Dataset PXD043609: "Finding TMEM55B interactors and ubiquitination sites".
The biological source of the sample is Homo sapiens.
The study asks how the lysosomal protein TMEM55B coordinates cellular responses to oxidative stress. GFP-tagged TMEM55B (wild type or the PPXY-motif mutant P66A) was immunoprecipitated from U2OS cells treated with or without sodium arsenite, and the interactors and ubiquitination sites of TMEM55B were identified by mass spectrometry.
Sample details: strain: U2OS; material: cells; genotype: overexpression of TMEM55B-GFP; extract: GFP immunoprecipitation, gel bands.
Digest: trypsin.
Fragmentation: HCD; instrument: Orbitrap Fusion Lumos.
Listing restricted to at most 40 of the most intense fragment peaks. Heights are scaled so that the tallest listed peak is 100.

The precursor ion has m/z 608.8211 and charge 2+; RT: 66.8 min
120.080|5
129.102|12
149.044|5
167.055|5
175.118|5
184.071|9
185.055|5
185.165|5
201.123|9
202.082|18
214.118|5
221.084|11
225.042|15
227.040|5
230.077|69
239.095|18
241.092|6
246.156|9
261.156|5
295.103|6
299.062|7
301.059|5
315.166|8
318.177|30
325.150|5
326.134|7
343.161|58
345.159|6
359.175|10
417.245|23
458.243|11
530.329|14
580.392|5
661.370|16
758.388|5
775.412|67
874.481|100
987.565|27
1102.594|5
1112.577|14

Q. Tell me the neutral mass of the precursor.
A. It comes to 1215.628 Da, via (m/z − 1.00728) × 2.

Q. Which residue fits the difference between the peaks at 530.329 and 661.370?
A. The step is 131.041; methionine (M) has residue mass 131.040 and matches it.

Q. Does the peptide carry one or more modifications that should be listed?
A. No.

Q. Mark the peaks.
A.
- y1-H2O, 129.102
- a2, 202.082
- internal VN, 214.118
- b2, 230.077
- y2, 261.156
- a3, 315.166
- y3, 318.177
- b3-H2O, 325.150
- b3-NH3, 326.134
- b3, 343.161
- internal VNM, 345.159
- internal NML, 359.175
- y4, 417.245
- internal IVNM, 458.243
- y5, 530.329
- y6, 661.370
- y7-NH3, 758.388
- y7, 775.412
- y8, 874.481
- y9, 987.565
- y10, 1102.594

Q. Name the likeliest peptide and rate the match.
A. NDIVNMLVGNK
Chance of being right: 0.99

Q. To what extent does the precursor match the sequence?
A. Referenced to the computed m/z of 608.8214, the error is -0.4 ppm.

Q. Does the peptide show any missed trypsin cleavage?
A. No, none.